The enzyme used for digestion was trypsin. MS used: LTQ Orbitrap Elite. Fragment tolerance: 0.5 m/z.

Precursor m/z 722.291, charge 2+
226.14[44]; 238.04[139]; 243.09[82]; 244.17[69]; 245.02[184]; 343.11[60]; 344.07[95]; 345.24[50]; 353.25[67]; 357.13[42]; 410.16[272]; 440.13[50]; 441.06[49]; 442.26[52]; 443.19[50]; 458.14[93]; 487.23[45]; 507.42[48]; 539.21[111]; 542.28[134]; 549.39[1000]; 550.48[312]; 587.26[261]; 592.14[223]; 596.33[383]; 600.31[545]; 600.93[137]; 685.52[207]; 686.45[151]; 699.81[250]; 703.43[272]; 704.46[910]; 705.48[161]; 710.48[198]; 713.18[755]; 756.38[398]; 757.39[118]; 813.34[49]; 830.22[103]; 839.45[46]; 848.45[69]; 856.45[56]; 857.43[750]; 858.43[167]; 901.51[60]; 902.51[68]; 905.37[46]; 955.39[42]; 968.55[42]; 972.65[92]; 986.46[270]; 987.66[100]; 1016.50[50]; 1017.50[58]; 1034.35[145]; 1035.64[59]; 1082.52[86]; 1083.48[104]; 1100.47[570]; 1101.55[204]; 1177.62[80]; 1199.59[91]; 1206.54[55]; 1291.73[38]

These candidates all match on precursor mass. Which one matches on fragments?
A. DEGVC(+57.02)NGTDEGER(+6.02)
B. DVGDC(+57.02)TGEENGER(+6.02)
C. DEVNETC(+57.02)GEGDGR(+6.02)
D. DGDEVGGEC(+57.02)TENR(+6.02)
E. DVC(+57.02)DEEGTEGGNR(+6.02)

C, sequence DEVNETC(+57.02)GEGDGR(+6.02).

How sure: confident
Fragment ions: y2 = 238.04, b2 = 245.02, b3 = 344.07, y3 = 353.25, y4 = 410.16, b4-H2O = 440.13, b4 = 458.14, y5 = 539.21, b5 = 587.26, y6 = 596.33, y11++ = 600.31, precursor-H2O++ = 713.18, y7 = 756.38, y7 isotope = 757.39, b7-H2O = 830.22, y8-H2O = 839.45, b7 = 848.45, y8 = 857.43, y8 isotope = 858.43, b8 = 905.37, y9-H2O = 968.55, y9 = 986.46, y9 isotope = 987.66, b9-H2O = 1016.50, b9-NH3 = 1017.50, b9 = 1034.35, y10-H2O = 1082.52, y10-NH3 = 1083.48, y10 = 1100.47, y10 isotope = 1101.55, y11 = 1199.59, b11 = 1206.54